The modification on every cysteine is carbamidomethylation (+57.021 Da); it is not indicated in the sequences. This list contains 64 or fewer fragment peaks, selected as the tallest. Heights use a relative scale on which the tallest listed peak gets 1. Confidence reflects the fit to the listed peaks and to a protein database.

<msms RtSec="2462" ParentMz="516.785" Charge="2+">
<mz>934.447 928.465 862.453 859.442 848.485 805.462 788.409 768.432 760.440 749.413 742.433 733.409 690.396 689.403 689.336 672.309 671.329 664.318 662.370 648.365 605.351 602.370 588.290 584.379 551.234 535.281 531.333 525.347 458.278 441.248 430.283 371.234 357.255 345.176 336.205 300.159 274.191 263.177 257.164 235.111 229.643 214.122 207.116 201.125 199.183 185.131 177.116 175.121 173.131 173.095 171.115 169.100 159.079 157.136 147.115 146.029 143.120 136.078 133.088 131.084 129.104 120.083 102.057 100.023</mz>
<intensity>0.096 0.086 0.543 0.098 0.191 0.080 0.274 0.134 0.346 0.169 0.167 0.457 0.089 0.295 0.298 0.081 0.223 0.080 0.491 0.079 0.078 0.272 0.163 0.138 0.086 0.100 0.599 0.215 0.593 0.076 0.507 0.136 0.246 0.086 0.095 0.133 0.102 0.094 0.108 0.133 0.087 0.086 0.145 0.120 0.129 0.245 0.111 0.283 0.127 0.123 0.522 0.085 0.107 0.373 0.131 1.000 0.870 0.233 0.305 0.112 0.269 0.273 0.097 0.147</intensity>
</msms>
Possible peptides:
* AVEAGFPSVR - 99%
Calculated monoisotopic mass: 1031.5400 Da
Backbone bonds with an ion: 7 of 9
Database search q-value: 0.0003
Species: Carnobacterium maltaromaticum
Measured neutral mass: 1031.555 Da
Identified fragments: 102.057 [Imm-E]; 120.083 [Imm-F]; 143.120 [a2]; 171.115 [b2]; 175.121 [y1]; 257.164 [y2-NH3]; 274.191 [y2]; 300.159 [b3]; 441.248 [y4-NH3]; 458.278 [y4]; 605.351 [y5]; 662.370 [y6]; 733.409 [y7]; 862.453 [y8]
Looks chimeric with: AIVTLTAESK/2 at m/z 516.81, with 147.115 [y1]; 185.131 [b2]; 535.281 [y5]; 648.365 [y6]; 749.413 [y7]; 848.485 [y8]

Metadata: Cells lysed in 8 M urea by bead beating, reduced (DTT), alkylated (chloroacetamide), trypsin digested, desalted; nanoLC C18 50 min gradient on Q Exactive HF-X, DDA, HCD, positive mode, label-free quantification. Protease: trypsin. Acquisition details: instrument Q Exactive HF-X, fragmentation HCD.